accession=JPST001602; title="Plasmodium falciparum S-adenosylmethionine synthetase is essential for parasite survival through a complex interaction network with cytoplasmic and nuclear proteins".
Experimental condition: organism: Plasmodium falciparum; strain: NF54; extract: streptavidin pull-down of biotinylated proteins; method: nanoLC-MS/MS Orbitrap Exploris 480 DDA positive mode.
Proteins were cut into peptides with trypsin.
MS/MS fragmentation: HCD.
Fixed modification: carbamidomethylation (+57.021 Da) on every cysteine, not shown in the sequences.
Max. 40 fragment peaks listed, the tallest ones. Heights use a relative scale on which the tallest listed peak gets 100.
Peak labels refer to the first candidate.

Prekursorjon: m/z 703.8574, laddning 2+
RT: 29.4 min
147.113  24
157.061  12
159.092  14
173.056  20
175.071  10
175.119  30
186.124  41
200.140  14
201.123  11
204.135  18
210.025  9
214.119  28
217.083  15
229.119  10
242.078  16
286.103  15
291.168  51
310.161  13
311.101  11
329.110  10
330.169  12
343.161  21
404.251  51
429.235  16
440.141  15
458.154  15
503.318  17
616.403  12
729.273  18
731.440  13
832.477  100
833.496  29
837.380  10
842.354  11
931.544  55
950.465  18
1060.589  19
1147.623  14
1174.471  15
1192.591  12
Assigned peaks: 147.113 (y(1)), 157.061 (int SS-H2O), 173.056 (b(2)), 175.071 (int SS), 186.124 (y(2)-H2O), 201.123 (int VT), 204.135 (y(2)), 217.083 (int SE), 229.119 (int EV), 242.078 (b(3)-H2O), 291.168 (y(3)), 329.110 (b(4)-H2O), 330.169 (int EVT), 404.251 (y(4)), 429.235 (int VTDL), 458.154 (b(5)-H2O), 503.318 (y(5)), 616.403 (y(6)), 731.440 (y(7)), 832.477 (y(8)), 931.544 (y(9)), 1060.589 (y(10)), 1147.623 (y(11))
What it could be: {"GDSSEVTDLVLSGK": "99%"}
Modifications: none; Chemical formula: C58H99N15O25; Calculated monoisotopic mass: 1405.6937 Da; Precursor error: +4.7 ppm; Matched intensity: 67%; Cleavages seen: 12 of 13; Stretches of unproven order: G1-D2